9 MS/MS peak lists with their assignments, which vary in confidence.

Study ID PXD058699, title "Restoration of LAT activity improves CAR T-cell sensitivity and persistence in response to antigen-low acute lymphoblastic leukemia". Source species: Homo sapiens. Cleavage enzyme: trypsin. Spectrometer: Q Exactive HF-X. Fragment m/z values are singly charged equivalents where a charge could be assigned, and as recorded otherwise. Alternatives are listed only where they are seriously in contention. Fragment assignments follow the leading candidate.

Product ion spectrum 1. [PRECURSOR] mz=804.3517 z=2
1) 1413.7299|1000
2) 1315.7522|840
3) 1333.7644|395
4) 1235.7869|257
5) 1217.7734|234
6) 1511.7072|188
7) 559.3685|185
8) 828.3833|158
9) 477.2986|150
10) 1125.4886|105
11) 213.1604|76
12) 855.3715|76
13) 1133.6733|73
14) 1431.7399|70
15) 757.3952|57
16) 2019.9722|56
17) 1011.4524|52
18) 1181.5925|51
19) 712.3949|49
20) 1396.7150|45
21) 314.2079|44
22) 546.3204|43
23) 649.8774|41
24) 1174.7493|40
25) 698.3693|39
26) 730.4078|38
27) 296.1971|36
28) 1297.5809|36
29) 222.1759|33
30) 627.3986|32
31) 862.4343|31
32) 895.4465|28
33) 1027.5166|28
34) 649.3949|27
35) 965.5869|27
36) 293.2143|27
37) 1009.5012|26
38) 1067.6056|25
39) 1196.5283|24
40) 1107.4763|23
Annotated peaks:
| m/z | ion |
|---|---|
| 222.18 | y(2)+ |
| 293.21 | y(3)+ |
| 477.30 | y(5)+ |
| 828.38 | y(8)+ |
| 213.16 | b(2)+ |
| 314.21 | b(3)+ |
| 546.32 | y(6)-H3PO4+ |
| 730.41 | y(8)-H3PO4+ |
| 1011.45 | y(10)-H3PO4+ |
| 1125.49 | y(11)-H3PO4+ |
| 1196.53 | y(12)-H3PO4+ |
| 1297.58 | y(13)-H3PO4+ |
| 296.20 | b(3)-H2O+ |
Candidate peptides:
1. VLTANS(+79.97)NPSS(+79.97)PSAAK(+4.03) (confidence 0.95)
Mods: phosphorylation on S6, phosphorylation on S10 and a SILAC label on K15
Intensity explained: 17%

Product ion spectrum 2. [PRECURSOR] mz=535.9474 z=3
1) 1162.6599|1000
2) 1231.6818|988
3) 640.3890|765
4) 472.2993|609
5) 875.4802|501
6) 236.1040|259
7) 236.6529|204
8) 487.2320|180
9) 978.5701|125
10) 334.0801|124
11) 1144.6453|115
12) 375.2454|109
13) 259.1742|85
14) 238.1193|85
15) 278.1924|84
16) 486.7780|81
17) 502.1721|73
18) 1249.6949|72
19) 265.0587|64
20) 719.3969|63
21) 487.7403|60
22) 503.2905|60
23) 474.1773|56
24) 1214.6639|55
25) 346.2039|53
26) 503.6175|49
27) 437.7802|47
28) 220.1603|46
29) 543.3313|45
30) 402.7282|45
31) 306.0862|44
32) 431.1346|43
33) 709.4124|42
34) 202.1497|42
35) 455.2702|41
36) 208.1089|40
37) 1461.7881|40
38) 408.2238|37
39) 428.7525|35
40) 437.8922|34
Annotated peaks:
| m/z | ion |
|---|---|
| 719.40 | y(6)+ |
| 978.57 | y(8)+ |
| 1162.66 | y(10)+ |
| 1461.79 | y(12)+ |
| 1144.65 | y(10)-H2O+ |
| 1231.68 | y(11)-H3PO4+ |
| 259.17 | b(3)-H2O+ |
| 346.20 | b(4)-H3PO4+ |
| 503.29 | prec-H3PO4+++ |
Candidate peptides:
1. GSK(+4.03)S(+79.97)PSPR(+6.02)PNMPVR(+6.02) (confidence 0.30)
2. GS(+79.97)K(+4.03)SPSPR(+6.02)PNMPVR(+6.02) (confidence 0.20)

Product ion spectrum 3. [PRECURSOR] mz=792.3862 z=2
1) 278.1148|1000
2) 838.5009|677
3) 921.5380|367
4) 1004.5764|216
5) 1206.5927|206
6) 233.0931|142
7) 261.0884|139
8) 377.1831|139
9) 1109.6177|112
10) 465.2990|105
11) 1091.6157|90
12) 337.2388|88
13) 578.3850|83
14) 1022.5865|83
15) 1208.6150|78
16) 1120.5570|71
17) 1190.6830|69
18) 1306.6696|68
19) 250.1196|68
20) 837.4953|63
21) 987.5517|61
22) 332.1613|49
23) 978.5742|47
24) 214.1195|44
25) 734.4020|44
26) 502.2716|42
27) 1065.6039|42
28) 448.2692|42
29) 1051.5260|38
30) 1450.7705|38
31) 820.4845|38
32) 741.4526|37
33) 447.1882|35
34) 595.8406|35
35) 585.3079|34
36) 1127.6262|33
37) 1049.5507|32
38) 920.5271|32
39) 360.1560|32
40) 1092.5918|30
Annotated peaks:
| m/z | ion |
|---|---|
| 337.24 | y(3)+ |
| 465.30 | y(4)+ |
| 578.39 | y(5)+ |
| 741.45 | y(6)+ |
| 838.50 | y(7)+ |
| 1120.56 | y(9)+ |
| 1306.67 | y(11)+ |
| 278.11 | b(2)+ |
| 377.18 | b(3)+ |
| 448.27 | y(4)-NH3+ |
| 820.48 | y(7)-H2O+ |
| 921.54 | y(8)-H3PO4+ |
| 1022.59 | y(9)-H3PO4+ |
| 1109.62 | y(10)-H3PO4+ |
| 261.09 | b(2)-NH3+ |
| 360.16 | b(3)-NH3+ |
| 447.19 | b(4)-NH3+ |
| 250.12 | a(2)+ |
| 214.12 | internal NV |
| 502.27 | internal PYLQ |
Candidate peptides:
1. YNVSTT(+79.97)PYLQSVK(+4.03) (confidence 0.95)
Mods: phosphorylation on T6 and a SILAC label on K13
Intensity explained: 70%

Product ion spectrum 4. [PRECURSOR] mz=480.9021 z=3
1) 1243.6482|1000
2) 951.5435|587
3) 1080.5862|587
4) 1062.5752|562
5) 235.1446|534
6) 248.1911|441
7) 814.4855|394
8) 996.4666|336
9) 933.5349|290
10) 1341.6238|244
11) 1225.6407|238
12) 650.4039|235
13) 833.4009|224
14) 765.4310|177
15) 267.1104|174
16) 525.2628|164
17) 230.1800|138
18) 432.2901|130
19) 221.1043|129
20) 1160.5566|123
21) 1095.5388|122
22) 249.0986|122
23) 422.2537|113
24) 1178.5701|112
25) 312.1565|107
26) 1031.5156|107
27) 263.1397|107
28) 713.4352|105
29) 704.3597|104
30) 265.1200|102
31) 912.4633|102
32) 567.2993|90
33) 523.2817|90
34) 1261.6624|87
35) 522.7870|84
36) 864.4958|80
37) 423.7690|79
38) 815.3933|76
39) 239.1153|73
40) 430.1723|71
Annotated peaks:
| m/z | ion |
|---|---|
| 248.19 | y(2)+ |
| 912.46 | y(7)+ |
| 525.26 | y(8)++ |
| 1178.57 | y(9)+ |
| 1341.62 | y(10)+ |
| 263.14 | b(2)+ |
| 230.18 | y(2)-H2O+ |
| 713.44 | y(6)-H3PO4+ |
| 814.49 | y(7)-H3PO4+ |
| 951.54 | y(8)-H3PO4+ |
| 1031.52 | y(8)-H2O+ |
| 1080.59 | y(9)-H3PO4+ |
| 1160.56 | y(9)-H2O+ |
| 1243.65 | y(10)-H3PO4+ |
| 1095.54 | b(9)-H3PO4+ |
| 235.14 | a(2)+ |
| 221.10 | internal HT-H2O |
| 239.12 | internal HT |
| 249.10 | internal EH-H2O |
| 267.11 | internal EH |
| 430.17 | internal YEH |
Candidate peptides:
1. VYEHTSR(+6.02)FS(+79.97)PK(+4.03) (confidence 0.85)
2. VYEHTS(+79.97)R(+6.02)FSPK(+4.03) (confidence 0.10)
Mods: a heavy SILAC label on R7, phosphorylation on S9 and a SILAC label on K11
Intensity explained: 63%

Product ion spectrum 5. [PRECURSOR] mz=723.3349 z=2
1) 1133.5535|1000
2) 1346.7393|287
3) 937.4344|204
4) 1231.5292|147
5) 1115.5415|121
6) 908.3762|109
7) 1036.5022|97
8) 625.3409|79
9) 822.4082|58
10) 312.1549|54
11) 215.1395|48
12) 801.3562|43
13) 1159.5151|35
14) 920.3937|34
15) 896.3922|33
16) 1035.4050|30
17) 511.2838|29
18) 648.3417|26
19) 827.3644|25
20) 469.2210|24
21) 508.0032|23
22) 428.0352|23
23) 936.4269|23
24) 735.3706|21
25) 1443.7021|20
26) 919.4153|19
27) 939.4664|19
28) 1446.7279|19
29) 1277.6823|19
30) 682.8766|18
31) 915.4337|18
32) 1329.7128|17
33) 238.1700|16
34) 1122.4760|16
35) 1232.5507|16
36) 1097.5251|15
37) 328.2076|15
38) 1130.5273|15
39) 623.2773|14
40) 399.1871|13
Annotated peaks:
| m/z | ion |
|---|---|
| 238.17 | y(2)+ |
| 920.39 | y(8)+ |
| 1035.41 | y(9)+ |
| 1231.53 | y(11)+ |
| 215.14 | b(2)+ |
| 511.28 | y(5)-H3PO4+ |
| 648.34 | y(6)-H3PO4+ |
| 735.37 | y(7)-H3PO4+ |
| 822.41 | y(8)-H3PO4+ |
| 937.43 | y(9)-H3PO4+ |
| 469.22 | y(9)-H3PO4++ |
| 1036.50 | y(10)-H3PO4+ |
| 1133.55 | y(11)-H3PO4+ |
| 312.15 | internal PVD |
| 399.19 | internal PVDS |
| 623.28 | internal PVDSSH |
Candidate peptides:
1. TLPVDSSHGFS(+79.97)SK(+4.03) (confidence 0.75)
2. TLPVDSS(+79.97)HGFSSK(+4.03) (confidence 0.10)
3. TLPVDSSHGFSS(+79.97)K(+4.03) (confidence 0.05)
4. TLPVDS(+79.97)SHGFSSK(+4.03) (confidence 0.05)

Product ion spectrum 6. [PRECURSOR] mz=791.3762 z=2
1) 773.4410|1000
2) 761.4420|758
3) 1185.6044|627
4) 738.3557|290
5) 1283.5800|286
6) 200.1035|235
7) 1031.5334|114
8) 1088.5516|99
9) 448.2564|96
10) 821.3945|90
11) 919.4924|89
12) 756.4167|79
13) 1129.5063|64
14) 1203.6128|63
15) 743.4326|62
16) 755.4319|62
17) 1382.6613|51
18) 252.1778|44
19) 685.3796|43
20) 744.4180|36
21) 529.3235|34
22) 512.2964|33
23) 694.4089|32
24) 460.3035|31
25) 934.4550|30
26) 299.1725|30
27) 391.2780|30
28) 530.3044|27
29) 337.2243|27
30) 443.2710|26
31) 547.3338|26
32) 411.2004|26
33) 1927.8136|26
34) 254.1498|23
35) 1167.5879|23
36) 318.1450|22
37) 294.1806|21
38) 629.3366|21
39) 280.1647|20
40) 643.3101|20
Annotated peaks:
| m/z | ion |
|---|---|
| 252.18 | y(2)+ |
| 738.36 | y(6)+ |
| 1129.51 | y(9)+ |
| 1283.58 | y(11)+ |
| 1382.66 | y(12)+ |
| 200.10 | b(2)+ |
| 299.17 | b(3)+ |
| 821.39 | y(7)-H3PO4+ |
| 411.20 | y(7)-H3PO4++ |
| 1031.53 | y(9)-H3PO4+ |
| 1088.55 | y(10)-H3PO4+ |
| 1185.60 | y(11)-H3PO4+ |
| 254.15 | internal VPG |
Candidate peptides:
1. AQVPGPLT(+79.97)PEMEAR(+6.02) (confidence 0.99)
Mods: phosphorylation on T8 and a heavy SILAC label on R14
Intensity explained: 42%

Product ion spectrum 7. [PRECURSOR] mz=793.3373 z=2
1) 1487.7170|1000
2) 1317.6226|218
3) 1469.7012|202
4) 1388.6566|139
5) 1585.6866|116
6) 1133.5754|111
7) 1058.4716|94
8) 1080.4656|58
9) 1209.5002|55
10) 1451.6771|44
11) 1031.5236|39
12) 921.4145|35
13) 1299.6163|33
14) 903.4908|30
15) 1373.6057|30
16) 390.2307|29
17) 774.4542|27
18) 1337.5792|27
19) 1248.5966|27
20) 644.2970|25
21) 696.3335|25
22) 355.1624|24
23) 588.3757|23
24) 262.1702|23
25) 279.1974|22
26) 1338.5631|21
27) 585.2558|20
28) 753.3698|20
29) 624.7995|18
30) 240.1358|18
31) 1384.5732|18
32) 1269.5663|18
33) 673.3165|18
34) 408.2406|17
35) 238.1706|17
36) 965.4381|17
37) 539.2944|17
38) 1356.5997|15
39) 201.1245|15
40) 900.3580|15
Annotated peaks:
| m/z | ion |
|---|---|
| 279.20 | y(2)+ |
| 408.24 | y(3)+ |
| 201.12 | b(2)+ |
| 696.33 | b(6)+ |
| 262.17 | y(2)-NH3+ |
| 390.23 | y(3)-H2O+ |
| 921.41 | y(8)-H3PO4+ |
| 1058.47 | y(9)-H3PO4+ |
| 644.30 | y(11)-H3PO4++ |
| 965.44 | b(9)-H3PO4+ |
| 1080.47 | b(10)-H3PO4+ |
| 1209.50 | b(11)-H3PO4+ |
| 1337.58 | b(12)-H3PO4+ |
Candidate peptides:
1. LSTQHEES(+79.97)ADEQK(+4.03) (confidence 0.99)
Mods: phosphorylation on S8 and a SILAC label on K13
Intensity explained: 16%

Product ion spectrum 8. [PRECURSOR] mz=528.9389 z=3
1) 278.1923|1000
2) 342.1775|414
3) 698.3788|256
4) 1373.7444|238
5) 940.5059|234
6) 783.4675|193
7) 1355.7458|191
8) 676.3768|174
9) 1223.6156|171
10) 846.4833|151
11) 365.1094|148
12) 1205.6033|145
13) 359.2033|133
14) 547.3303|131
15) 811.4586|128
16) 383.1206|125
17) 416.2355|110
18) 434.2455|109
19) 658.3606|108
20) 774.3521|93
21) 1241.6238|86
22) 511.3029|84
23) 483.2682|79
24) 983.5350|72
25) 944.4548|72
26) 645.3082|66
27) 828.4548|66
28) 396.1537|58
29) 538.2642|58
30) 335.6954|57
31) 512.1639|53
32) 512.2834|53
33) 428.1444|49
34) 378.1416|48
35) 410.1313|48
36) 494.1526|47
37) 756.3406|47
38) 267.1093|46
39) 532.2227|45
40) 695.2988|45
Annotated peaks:
| m/z | ion |
|---|---|
| 278.19 | y(2)+ |
| 532.22 | y(4)+ |
| 645.31 | y(5)+ |
| 774.35 | y(6)+ |
| 944.45 | y(8)+ |
| 698.38 | b(6)+ |
| 811.46 | b(7)+ |
| 940.51 | b(8)+ |
| 434.25 | y(4)-H3PO4+ |
| 547.33 | y(5)-H3PO4+ |
| 676.38 | y(6)-H3PO4+ |
| 756.34 | y(6)-H2O+ |
| 846.48 | y(8)-H3PO4+ |
| 983.54 | y(9)-H3PO4+ |
| 1241.62 | y(11)-H3PO4+ |
| 1373.74 | y(12)-H3PO4+ |
| 783.47 | a(7)+ |
| 267.11 | internal EH |
| 378.14 | internal EEH-H2O |
| 396.15 | internal EEH |
Candidate peptides:
1. LK(+4.03)EEHGIELSS(+79.97)PR(+6.02) (confidence 0.95)
Mods: a SILAC label on K2, phosphorylation on S11 and a heavy SILAC label on R13
Intensity explained: 60%

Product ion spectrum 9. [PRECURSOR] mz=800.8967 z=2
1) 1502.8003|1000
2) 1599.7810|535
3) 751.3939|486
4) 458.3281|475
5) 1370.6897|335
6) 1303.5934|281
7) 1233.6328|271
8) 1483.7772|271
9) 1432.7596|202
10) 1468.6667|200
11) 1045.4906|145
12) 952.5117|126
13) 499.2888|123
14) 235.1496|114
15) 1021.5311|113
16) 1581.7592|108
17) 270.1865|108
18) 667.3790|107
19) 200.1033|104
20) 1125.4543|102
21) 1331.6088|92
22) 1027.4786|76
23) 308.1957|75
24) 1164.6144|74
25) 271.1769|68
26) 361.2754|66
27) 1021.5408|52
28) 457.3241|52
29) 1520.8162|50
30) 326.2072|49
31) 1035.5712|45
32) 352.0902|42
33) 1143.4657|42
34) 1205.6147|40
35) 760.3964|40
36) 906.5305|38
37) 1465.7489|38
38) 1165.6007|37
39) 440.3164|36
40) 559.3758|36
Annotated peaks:
| m/z | ion |
|---|---|
| 361.28 | y(3)+ |
| 458.33 | y(4)+ |
| 559.38 | y(5)+ |
| 906.53 | y(8)+ |
| 1035.57 | y(9)+ |
| 1164.61 | y(10)+ |
| 1331.61 | y(11)+ |
| 1468.67 | y(12)+ |
| 270.19 | b(2)+ |
| 1143.47 | b(9)+ |
| 440.32 | y(4)-H2O+ |
| 1233.63 | y(11)-H3PO4+ |
| 1370.69 | y(12)-H3PO4+ |
| 1045.49 | b(9)-H3PO4+ |
| 1125.45 | b(9)-H2O+ |
| 308.20 | internal PPL |
Candidate peptides:
1. K(+4.03)HS(+79.97)EEAEFTPPLK(+4.03) (confidence 0.99)
Mods: a SILAC label on K1, phosphorylation on S3 and a SILAC label on K13
Intensity explained: 34%